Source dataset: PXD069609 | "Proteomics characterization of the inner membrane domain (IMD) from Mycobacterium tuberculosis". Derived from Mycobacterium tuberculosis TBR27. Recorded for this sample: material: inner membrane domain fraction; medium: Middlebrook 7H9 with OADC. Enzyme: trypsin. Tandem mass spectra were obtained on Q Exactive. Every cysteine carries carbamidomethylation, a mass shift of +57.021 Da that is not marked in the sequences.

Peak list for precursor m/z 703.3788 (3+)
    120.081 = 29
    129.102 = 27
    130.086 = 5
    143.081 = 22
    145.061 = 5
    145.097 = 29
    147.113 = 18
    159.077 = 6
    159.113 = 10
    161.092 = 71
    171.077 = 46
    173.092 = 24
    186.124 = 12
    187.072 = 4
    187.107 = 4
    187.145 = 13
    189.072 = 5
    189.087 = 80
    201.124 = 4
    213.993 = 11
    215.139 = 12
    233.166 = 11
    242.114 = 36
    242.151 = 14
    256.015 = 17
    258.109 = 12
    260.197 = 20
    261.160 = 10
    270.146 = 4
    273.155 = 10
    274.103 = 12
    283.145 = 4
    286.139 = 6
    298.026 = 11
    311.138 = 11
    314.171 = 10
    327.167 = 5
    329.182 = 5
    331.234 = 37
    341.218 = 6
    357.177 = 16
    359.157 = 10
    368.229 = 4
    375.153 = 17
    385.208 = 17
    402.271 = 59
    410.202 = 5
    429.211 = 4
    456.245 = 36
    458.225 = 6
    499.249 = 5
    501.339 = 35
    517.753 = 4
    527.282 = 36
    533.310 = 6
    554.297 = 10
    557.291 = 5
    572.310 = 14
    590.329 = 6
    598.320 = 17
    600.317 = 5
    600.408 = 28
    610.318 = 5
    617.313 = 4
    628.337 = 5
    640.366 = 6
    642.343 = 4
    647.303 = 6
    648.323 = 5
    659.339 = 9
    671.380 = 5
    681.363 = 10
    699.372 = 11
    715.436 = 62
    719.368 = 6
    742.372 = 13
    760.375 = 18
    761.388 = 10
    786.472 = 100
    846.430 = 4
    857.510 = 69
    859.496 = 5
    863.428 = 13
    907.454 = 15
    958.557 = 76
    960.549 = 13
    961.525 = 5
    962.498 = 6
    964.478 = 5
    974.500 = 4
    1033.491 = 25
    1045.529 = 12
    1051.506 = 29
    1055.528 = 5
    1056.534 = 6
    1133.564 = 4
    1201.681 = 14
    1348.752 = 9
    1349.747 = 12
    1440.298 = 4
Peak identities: immonium F = 120.08; y1-H2O+ = 129.10; y1-NH3+ = 130.09; internal AA = 143.08; internal SG = 145.06; internal TA-CO = 145.10; y1+ = 147.11; internal SA = 159.08; internal SV-CO = 159.11; a2+ = 161.09; b2-H2O+ = 171.08; internal TA = 173.09; internal GK = 186.12; internal AD = 187.07; internal SV = 187.11; b2+ = 189.09; internal VT = 201.12; internal LF-CO = 233.17; b3-H2O+ = 242.11; internal VAA = 242.15; internal AAD = 258.11; y2+ = 260.20; internal LF = 261.16; internal SGK = 273.16; internal SAD = 274.10; internal ADV = 286.14; internal DVV = 314.17; y3+ = 331.23; internal VVAA = 341.22; internal AADV = 357.18; internal TAAD = 359.16; b4+ = 375.15; internal ADVV = 385.21; y4+ = 402.27; y5+ = 501.34; y6+ = 600.41; b13-H2O++ = 617.31; b7+ = 647.30; y7+ = 715.44; b8-H2O+ = 742.37; y8+ = 786.47; y9+ = 857.51; b9+ = 907.45; y10+ = 958.56; b10+ = 964.48; b11-H2O+ = 1033.49; b11+ = 1051.51; y13+ = 1201.68; y14+ = 1348.75; y14+ M+1 = 1349.75
Assignment: TSADSGKLFGSVTAADVVAAIK
Assignment confidence: 0.99
Modified residues: none
Chemical formula: C92H154N24O32
Explained intensity: 73%
Backbone bonds with an ion: 17 of 21
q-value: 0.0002
Neutral mass: 2107.115 Da
Residues the ladder does not order: T1-S2, A3-D4, S5-K7